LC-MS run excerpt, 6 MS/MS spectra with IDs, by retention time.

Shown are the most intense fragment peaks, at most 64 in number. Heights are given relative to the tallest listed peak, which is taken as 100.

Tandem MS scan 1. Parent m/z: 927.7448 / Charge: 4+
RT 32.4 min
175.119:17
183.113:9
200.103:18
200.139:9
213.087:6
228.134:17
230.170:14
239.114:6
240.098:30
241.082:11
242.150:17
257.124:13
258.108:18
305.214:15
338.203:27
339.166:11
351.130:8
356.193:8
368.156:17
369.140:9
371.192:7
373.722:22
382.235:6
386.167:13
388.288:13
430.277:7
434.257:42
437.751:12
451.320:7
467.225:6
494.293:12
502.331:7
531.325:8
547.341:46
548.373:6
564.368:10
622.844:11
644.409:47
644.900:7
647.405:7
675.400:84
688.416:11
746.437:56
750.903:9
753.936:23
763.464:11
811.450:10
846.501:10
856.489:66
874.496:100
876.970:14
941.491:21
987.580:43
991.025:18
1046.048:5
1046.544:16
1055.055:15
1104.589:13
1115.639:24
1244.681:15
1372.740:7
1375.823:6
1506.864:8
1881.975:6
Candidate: [+304.2071]-ELQAQLQEQQVQVEMDMSK[+304.2071]PDLTAALR
How sure: 0.99
Alternatives: none close
Peak assignments:
175.119:17 [y1]
183.113:9 [?]
200.103:18 [int(QA)]
200.139:9 [int(QV-CO)]
213.087:6 [int(PD)]
228.134:17 [int(QV)]
230.170:14 [?]
239.114:6 [?]
240.098:30 [int(QE-H2O)]
241.082:11 [?]
242.150:17 [int(LQ)]
257.124:13 [int(QQ)]
258.108:18 [int(QE)]
305.214:15 [intact tag]
338.203:27 [?]
339.166:11 [?]
351.130:8 [?]
356.193:8 [int(QQV)]
368.156:17 [int(QEQ-H2O)]
369.140:9 [?]
371.192:7 [int(LQE)]
373.722:22 [?]
382.235:6 [?]
386.167:13 [int(QEQ)]
388.288:13 [?]
430.277:7 [y4]
434.257:42 [b1]
437.751:12 [?]
451.320:7 [?]
467.225:6 [?]
494.293:12 [?]
502.331:7 [?]
531.325:8 [y5]
547.341:46 [b2]
548.373:6 [?]
564.368:10 [?]
622.844:11 [?]
644.409:47 [y6]
644.900:7 [y9++]
647.405:7 [a3]
675.400:84 [b3]
688.416:11 [y10++]
746.437:56 [b4]
750.903:9 [?]
753.936:23 [y11++]
763.464:11 [?]
811.450:10 [y12++]
846.501:10 [a5]
856.489:66 [y8]
874.496:100 [b5]
876.970:14 [y13++]
941.491:21 [y14++]
987.580:43 [b6]
991.025:18 [y15++]
1046.048:5 [y16-H2O++]
1046.544:16 [y16-NH3++]
1055.055:15 [y16++]
1104.589:13 [y17++]
1115.639:24 [b7]
1244.681:15 [b8]
1372.740:7 [b9]
1375.823:6 [y10]
1506.864:8 [y11]
1881.975:6 [y14]

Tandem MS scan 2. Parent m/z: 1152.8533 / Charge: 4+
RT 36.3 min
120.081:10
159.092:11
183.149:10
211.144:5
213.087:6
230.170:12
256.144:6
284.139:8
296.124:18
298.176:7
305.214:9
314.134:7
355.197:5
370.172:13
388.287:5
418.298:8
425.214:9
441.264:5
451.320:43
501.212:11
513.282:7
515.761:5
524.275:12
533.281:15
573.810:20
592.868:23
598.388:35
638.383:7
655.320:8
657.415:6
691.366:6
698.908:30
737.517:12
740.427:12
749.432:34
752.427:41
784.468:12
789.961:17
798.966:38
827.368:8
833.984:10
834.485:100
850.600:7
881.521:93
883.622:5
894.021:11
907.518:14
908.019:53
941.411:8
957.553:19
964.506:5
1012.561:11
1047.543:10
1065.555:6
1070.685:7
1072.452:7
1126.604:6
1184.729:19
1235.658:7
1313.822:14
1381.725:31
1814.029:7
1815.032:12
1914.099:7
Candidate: [+304.2071]-K[+304.2071]IGYNPDTVAFVPISGWNGDNMLEPSANMPWFK[+304.2071]
How sure: 0.99
Alternatives: none close
Peak assignments:
120.081:10 [immonium F]
159.092:11 [immonium W]
183.149:10 [int(PI-CO)]
211.144:5 [int(PI)]
213.087:6 [int(PD)]
230.170:12 [?]
256.144:6 [int(PW-CO)]
284.139:8 [int(PW)]
296.124:18 [int(PDT-H2O)]
298.176:7 [int(PIS)]
305.214:9 [intact tag]
314.134:7 [int(PDT)]
355.197:5 [int(PISG)]
370.172:13 [int(PSAN)]
388.287:5 [?]
418.298:8 [?]
425.214:9 [?]
441.264:5 [y4++]
451.320:43 [y1]
501.212:11 [int(PSANM)]
513.282:7 [?]
515.761:5 [?]
524.275:12 [?]
533.281:15 [?]
573.810:20 [?]
592.868:23 [b5++]
598.388:35 [y2]
638.383:7 [?]
655.320:8 [int(PISGWN)]
657.415:6 [?]
691.366:6 [y9++]
698.908:30 [b7++]
737.517:12 [b1]
740.427:12 [b8-H2O++]
749.432:34 [b8++]
752.427:41 [?]
784.468:12 [y3]
789.961:17 [b9-H2O++]
798.966:38 [b9++]
827.368:8 [?]
833.984:10 [?]
834.485:100 [b10++]
850.600:7 [b2]
881.521:93 [y4]
883.622:5 [?]
894.021:11 [?]
907.518:14 [?]
908.019:53 [b11++]
941.411:8 [?]
957.553:19 [b12++]
964.506:5 [?]
1012.561:11 [y5]
1047.543:10 [?]
1065.555:6 [?]
1070.685:7 [b4]
1072.452:7 [?]
1126.604:6 [y6]
1184.729:19 [b5]
1235.658:7 [?]
1313.822:14 [?]
1381.725:31 [y9]
1814.029:7 [?]
1815.032:12 [b11]
1914.099:7 [b12]

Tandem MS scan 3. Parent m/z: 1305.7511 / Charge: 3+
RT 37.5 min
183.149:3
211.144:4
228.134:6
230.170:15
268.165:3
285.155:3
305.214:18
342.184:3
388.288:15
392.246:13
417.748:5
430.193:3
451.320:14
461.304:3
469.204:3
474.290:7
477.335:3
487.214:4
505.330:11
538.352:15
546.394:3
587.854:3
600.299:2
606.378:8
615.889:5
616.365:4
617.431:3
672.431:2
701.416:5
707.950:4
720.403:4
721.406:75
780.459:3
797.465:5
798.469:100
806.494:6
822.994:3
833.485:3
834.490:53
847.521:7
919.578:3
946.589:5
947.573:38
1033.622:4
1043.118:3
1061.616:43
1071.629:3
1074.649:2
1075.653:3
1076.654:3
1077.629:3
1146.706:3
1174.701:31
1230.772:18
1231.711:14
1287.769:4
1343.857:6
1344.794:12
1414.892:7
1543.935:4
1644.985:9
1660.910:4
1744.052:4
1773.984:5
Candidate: [+304.2071]-SITDIINIGIGGSDLGPLMVTEALK[+304.2071]PYSK[+304.2071]
How sure: 0.99
Alternatives: none close
Peak assignments:
183.149:3 [int(PL-CO)]
211.144:4 [int(PL)]
228.134:6 [int(IN)]
230.170:15 [?]
268.165:3 [int(LGP)]
285.155:3 [int(NIG)]
305.214:18 [intact tag]
342.184:3 [int(PLM)]
388.288:15 [?]
392.246:13 [b1]
417.748:5 [?]
430.193:3 [?]
451.320:14 [y1]
461.304:3 [?]
469.204:3 [?]
474.290:7 [?]
477.335:3 [a2]
487.214:4 [?]
505.330:11 [b2]
538.352:15 [y2]
546.394:3 [int(LK[+304.2071])]
587.854:3 [?]
600.299:2 [?]
606.378:8 [b3]
615.889:5 [y5++]
616.365:4 [?]
617.431:3 [int(ALK[+304.2071])]
672.431:2 [y6++]
701.416:5 [y3]
707.950:4 [y7++]
720.403:4 [?]
721.406:75 [b4]
780.459:3 [y4-H2O]
797.465:5 [?]
798.469:100 [y4]
806.494:6 [a5]
822.994:3 [y9++]
833.485:3 [?]
834.490:53 [b5]
847.521:7 [?]
919.578:3 [a6]
946.589:5 [?]
947.573:38 [b6]
1033.622:4 [a7]
1043.118:3 [y13++]
1061.616:43 [b7]
1071.629:3 [y14++]
1074.649:2 [?]
1075.653:3 [?]
1076.654:3 [?]
1077.629:3 [?]
1146.706:3 [a8]
1174.701:31 [b8]
1230.772:18 [y5]
1231.711:14 [b9]
1287.769:4 [?]
1343.857:6 [y6]
1344.794:12 [?]
1414.892:7 [y7]
1543.935:4 [y8]
1644.985:9 [y9]
1660.910:4 [b14]
1744.052:4 [y10]
1773.984:5 [b15]

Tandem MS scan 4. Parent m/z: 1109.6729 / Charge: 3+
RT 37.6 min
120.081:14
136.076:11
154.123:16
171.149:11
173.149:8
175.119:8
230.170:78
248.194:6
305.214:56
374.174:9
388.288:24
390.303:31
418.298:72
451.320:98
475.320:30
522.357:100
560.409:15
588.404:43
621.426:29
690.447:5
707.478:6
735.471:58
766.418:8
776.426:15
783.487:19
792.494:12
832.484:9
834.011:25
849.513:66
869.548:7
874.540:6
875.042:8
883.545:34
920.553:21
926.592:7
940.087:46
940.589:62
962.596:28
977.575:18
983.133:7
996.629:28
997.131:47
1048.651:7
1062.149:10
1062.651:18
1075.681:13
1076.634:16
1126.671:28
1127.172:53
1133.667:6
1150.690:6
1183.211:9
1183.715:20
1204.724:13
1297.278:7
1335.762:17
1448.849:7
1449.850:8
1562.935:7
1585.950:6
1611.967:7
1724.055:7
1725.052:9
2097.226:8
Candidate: [+304.2071]-IGLFGGAGVGK[+304.2071]TVLIMELINNVAK[+304.2071]
How sure: 0.99
Alternatives: none close
Peak assignments:
120.081:14 [immonium F]
136.076:11 [?]
154.123:16 [?]
171.149:11 [?]
173.149:8 [?]
175.119:8 [?]
230.170:78 [?]
248.194:6 [?]
305.214:56 [intact tag]
374.174:9 [int(IME)]
388.288:24 [?]
390.303:31 [a1]
418.298:72 [b1]
451.320:98 [y1]
475.320:30 [b2]
522.357:100 [y2]
560.409:15 [a3]
588.404:43 [b3]
621.426:29 [y3]
690.447:5 [int(VGK[+304.2071]T)]
707.478:6 [a4]
735.471:58 [b4]
766.418:8 [?]
776.426:15 [?]
783.487:19 [b11++]
792.494:12 [b5]
832.484:9 [y5-NH3]
834.011:25 [b12++]
849.513:66 [b6]
869.548:7 [?]
874.540:6 [b13-H2O++]
875.042:8 [b13-H2O++ M+1]
883.545:34 [b13++]
920.553:21 [b7]
926.592:7 [?]
940.087:46 [b14++]
940.589:62 [b14++ M+1]
962.596:28 [y6]
977.575:18 [b8]
983.133:7 [?]
996.629:28 [b15++]
997.131:47 [b15++ M+1]
1048.651:7 [a9]
1062.149:10 [b16++]
1062.651:18 [b16++ M+1]
1075.681:13 [y7]
1076.634:16 [b9]
1126.671:28 [b17++]
1127.172:53 [b17++ M+1]
1133.667:6 [b10]
1150.690:6 [?]
1183.211:9 [b18++]
1183.715:20 [b18++ M+1]
1204.724:13 [y8]
1297.278:7 [?]
1335.762:17 [y9]
1448.849:7 [y10]
1449.850:8 [y10 M+1]
1562.935:7 [?]
1585.950:6 [?]
1611.967:7 [?]
1724.055:7 [?]
1725.052:9 [?]
2097.226:8 [?]

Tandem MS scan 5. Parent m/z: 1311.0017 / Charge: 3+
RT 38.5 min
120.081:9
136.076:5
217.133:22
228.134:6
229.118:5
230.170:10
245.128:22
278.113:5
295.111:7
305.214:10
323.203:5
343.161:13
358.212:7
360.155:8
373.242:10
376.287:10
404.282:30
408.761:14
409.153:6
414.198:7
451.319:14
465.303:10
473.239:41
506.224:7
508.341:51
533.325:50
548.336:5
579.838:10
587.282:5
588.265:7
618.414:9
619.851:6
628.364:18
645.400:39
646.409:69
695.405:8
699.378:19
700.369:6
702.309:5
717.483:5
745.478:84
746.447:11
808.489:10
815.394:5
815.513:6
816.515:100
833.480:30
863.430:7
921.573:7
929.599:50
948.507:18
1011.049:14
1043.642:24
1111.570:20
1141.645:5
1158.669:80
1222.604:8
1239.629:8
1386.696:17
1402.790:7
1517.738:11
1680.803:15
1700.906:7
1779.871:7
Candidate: [+304.2071]-VEIVAINDPFIDLNYMVYMFQYDSTHGK[+304.2071]
How sure: 0.99
Alternatives: none close
Peak assignments:
120.081:9 [immonium F]
136.076:5 [immonium Y]
217.133:22 [int(PF-CO)]
228.134:6 [int(IN)]
229.118:5 [int(ID)]
230.170:10 [?]
245.128:22 [int(PF)]
278.113:5 [int(NY)]
295.111:7 [int(YM)]
305.214:10 [intact tag]
323.203:5 [y3++]
343.161:13 [int(IND)]
358.212:7 [int(PFI)]
360.155:8 [int(DPF)]
373.242:10 [?]
376.287:10 [a1]
404.282:30 [b1]
408.761:14 [?]
409.153:6 [int(NYM)]
414.198:7 [int(AIND)]
451.319:14 [y1]
465.303:10 [?]
473.239:41 [int(DPFI)]
506.224:7 [int(DLNY)]
508.341:51 [y2]
533.325:50 [b2]
548.336:5 [?]
579.838:10 [?]
587.282:5 [?]
588.265:7 [?]
618.414:9 [a3]
619.851:6 [?]
628.364:18 [?]
645.400:39 [y3]
646.409:69 [b3]
695.405:8 [?]
699.378:19 [?]
700.369:6 [int(PFIDLN)]
702.309:5 [?]
717.483:5 [a4]
745.478:84 [b4]
746.447:11 [y4]
808.489:10 [?]
815.394:5 [?]
815.513:6 [?]
816.515:100 [b5]
833.480:30 [y5]
863.430:7 [?]
921.573:7 [?]
929.599:50 [b6]
948.507:18 [y6]
1011.049:14 [?]
1043.642:24 [b7]
1111.570:20 [y7]
1141.645:5 [b8-NH3]
1158.669:80 [b8]
1222.604:8 [y8-NH3]
1239.629:8 [y8]
1386.696:17 [y9]
1402.790:7 [b10]
1517.738:11 [y10]
1680.803:15 [y11]
1700.906:7 [?]
1779.871:7 [y12]

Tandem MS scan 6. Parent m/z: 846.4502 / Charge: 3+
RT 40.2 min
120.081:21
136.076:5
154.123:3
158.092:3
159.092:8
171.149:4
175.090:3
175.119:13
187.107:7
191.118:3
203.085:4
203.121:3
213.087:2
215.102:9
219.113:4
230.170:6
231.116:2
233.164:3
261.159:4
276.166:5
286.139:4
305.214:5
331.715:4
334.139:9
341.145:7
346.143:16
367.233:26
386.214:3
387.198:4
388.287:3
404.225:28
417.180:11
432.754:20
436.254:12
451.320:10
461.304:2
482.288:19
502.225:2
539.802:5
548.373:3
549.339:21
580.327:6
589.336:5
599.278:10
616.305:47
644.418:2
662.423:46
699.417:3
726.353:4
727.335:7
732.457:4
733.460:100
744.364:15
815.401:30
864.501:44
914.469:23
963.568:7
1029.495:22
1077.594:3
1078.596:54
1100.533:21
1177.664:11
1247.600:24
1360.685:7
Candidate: [+304.2071]-MLIAMVDVIFADVAQPDQTR
How sure: 0.99
Alternatives: none close
Peak assignments:
120.081:21 [immonium F]
136.076:5 [?]
154.123:3 [?]
158.092:3 [y1-NH3]
159.092:8 [?]
171.149:4 [?]
175.090:3 [int(AM-CO)]
175.119:13 [y1]
187.107:7 [int(VD-CO)]
191.118:3 [int(FA-CO)]
203.085:4 [int(AM)]
203.121:3 [int(MV-CO)]
213.087:2 [int(PD)]
215.102:9 [int(VD)]
219.113:4 [int(FA)]
230.170:6 [?]
231.116:2 [int(MV)]
233.164:3 [int(IF-CO)]
261.159:4 [int(IF)]
276.166:5 [y2]
286.139:4 [int(ADV)]
305.214:5 [intact tag]
331.715:4 [?]
334.139:9 [int(FAD)]
341.145:7 [int(QPD)]
346.143:16 [int(MVD)]
367.233:26 [?]
386.214:3 [y3-H2O]
387.198:4 [y3-NH3]
388.287:3 [?]
404.225:28 [y3]
417.180:11 [int(AMVD)]
432.754:20 [?]
436.254:12 [b1]
451.320:10 [?]
461.304:2 [?]
482.288:19 [?]
502.225:2 [y4-NH3]
539.802:5 [?]
548.373:3 [?]
549.339:21 [b2]
580.327:6 [?]
589.336:5 [?]
599.278:10 [y5-NH3]
616.305:47 [y5]
644.418:2 [b3-H2O]
662.423:46 [b3]
699.417:3 [?]
726.353:4 [y6-H2O]
727.335:7 [y6-NH3]
732.457:4 [?]
733.460:100 [b4]
744.364:15 [y6]
815.401:30 [y7]
864.501:44 [b5]
914.469:23 [y8]
963.568:7 [b6]
1029.495:22 [y9]
1077.594:3 [?]
1078.596:54 [b7]
1100.533:21 [y10]
1177.664:11 [b8]
1247.600:24 [y11]
1360.685:7 [y12]

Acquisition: The sample originates from Mus musculus. Digestion protease: trypsin. The mass spectrometer was Q Exactive HF.